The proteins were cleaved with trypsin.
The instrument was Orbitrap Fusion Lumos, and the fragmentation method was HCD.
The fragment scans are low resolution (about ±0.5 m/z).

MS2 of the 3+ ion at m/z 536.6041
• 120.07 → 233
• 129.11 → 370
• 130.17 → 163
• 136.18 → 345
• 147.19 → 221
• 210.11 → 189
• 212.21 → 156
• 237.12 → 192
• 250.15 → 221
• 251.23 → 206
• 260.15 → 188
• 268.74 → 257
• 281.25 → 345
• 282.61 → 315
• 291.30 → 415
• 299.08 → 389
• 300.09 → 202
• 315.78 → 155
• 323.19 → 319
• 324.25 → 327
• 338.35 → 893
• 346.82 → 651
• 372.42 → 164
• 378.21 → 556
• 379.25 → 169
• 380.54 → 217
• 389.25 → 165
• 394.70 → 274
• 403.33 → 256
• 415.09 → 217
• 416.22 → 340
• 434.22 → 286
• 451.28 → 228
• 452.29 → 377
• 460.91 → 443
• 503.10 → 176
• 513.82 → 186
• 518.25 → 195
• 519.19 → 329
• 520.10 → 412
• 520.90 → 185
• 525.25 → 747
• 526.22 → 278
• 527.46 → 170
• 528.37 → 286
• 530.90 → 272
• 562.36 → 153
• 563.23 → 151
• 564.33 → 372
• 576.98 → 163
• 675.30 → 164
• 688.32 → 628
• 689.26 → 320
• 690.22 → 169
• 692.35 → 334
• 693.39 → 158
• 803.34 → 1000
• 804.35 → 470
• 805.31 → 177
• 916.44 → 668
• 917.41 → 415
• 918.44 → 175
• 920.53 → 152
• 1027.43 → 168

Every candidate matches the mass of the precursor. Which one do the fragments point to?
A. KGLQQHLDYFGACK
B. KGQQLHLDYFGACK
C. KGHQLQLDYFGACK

Answer: C
For the b and y ions, the match counts are 15 for A, 14 for B and 17 for C.

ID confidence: 99%
Fragment annotation: 147.19 is y1, 250.15 is y2, 378.21 is y4, 525.25 is y5, 688.32 is y6, 803.34 is y7, 916.44 is y8, 323.19 is b3, 451.28 is b4, 564.33 is b5, 282.61 is b5++, 692.35 is b6, 346.82 is b6++, 403.33 is b7++, 920.53 is b8, 460.91 is b8++, 129.11 is y1-H2O, 1027.43 is y9-NH3, 513.82 is y9-H2O++, 434.22 is b4-NH3, 530.90 is p-H2O+++, 120.07 is immonium F, 136.18 is immonium Y, 379.25 is y4 M+1, 526.22 is y5 M+1, 689.26 is y6 M+1, 693.39 is b6 M+1, 804.35 is y7 M+1, 917.41 is y8 M+1